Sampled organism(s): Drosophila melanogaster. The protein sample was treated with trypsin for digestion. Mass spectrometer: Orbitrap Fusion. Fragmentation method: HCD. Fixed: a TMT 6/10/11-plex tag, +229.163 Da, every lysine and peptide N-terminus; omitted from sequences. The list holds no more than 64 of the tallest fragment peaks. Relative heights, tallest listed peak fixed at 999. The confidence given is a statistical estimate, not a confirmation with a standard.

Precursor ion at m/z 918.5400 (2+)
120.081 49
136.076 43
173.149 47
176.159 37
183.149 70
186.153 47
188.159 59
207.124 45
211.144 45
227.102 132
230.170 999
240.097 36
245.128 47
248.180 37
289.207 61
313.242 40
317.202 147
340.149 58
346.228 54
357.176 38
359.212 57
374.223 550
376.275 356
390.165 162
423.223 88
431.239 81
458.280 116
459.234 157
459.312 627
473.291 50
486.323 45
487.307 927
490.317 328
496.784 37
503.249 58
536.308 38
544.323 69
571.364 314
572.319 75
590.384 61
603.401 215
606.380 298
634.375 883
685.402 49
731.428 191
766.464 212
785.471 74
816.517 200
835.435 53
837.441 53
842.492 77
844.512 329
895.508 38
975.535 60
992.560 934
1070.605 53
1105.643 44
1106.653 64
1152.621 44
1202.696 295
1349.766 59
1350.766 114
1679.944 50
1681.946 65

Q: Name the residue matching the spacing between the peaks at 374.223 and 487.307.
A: A gap of 113.084 fits leucine or isoleucine (L/I), residue mass 113.084.

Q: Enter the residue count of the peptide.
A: The peptide has 12 residues.

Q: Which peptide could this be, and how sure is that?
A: SGIFPIPEYLNK (0.99)

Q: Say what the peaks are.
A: 230.170 -> tag ion; 992.560 -> y(6); 487.307 -> b(3); 634.375 -> b(4); 459.312 -> a(3); 374.223 -> b(2); 376.275 -> y(1); 844.512 -> b(6); 490.317 -> y(2); 606.380 -> a(4); 1202.696 -> y(8); 603.401 -> y(3); 766.464 -> y(4); 816.517 -> a(6); 731.428 -> b(5); 390.165 -> PEY internal; 317.202 -> b(1); 227.102 -> PE internal; 183.149 -> PI-CO internal; 544.323 -> y(7)-H2O^2; 289.207 -> a(1); 975.535 -> y(6)-NH3; 1349.766 -> y(9); 503.249 -> IPEY internal; 346.228 -> a(2); 1070.605 -> b(8); 473.291 -> y(2)-NH3; 120.081 -> immonium F; 245.128 -> FP internal; 211.144 -> PI internal; 1105.643 -> y(7); 136.076 -> immonium Y; 895.508 -> y(5); 496.784 -> y(6)^2

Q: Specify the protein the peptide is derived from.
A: non-specific serine/threonine protein kinase (AMPKalpha, Q5U118), residues 240 to 251.

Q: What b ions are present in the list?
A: b1, b2, b3, b4, b5, b6 and b8.